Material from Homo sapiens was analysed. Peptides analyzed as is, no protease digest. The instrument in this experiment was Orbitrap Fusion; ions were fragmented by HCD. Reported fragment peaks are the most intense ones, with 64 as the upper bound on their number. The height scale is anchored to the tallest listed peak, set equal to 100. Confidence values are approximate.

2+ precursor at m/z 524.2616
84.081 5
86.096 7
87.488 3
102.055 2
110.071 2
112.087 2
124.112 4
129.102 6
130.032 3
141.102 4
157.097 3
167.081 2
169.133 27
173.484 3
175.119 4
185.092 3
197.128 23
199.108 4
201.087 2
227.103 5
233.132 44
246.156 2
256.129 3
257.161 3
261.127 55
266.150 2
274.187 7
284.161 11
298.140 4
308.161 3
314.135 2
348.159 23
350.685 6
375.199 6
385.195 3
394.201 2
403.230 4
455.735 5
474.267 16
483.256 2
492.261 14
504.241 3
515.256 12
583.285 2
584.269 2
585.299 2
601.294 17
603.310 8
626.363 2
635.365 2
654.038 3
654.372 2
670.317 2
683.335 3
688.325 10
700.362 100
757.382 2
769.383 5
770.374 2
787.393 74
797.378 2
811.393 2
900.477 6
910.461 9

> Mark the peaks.
| m/z | ion |
|---|---|
| 274.187 | y(2) +RV |
| 403.230 | y(3) +E |
| 474.267 | y(4) +A |
| 603.310 | y(5) +E |
| 700.362 | y(6) +P |
| 350.685 | y(6)++ |
| 787.393 | y(7) +S |
| 394.201 | y(7)++ |
| 900.477 | y(8) +L |
| 261.127 | b(2) +M(ox)L |
| 348.159 | b(3) +S |
| 257.161 | y(2)-NH3 |
| 585.299 | y(5)-H2O |
| 683.335 | y(6)-NH3 |
| 769.383 | y(7)-H2O |
| 770.374 | y(7)-NH3 |
| 385.195 | y(7)-H2O++ |
| 197.128 | b(2)-CH4SO |
| 284.161 | b(3)-CH4SO |
| 233.132 | a(2) |
| 492.261 | precursor-CH4SO++ |
| 515.256 | precursor-H2O++ |
| 157.097 | internal SP-CO |
| 167.081 | internal SP-H2O |
| 185.092 | internal SP |
| 199.108 | internal PE-CO |
| 201.087 | internal EA |
| 227.103 | internal PE |
| 298.140 | internal PEA |
| 314.135 | internal SPE |
| 583.285 | internal PEAER |
| 86.096 | L/I immonium |
| 102.055 | E immonium |
| 112.087 | R-NH3 immonium |

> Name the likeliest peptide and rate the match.
* M(ox)LSPEAERV 99%

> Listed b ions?
b2 and b3.

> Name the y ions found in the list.
y2, y3, y4, y5, y6, y7 and y8.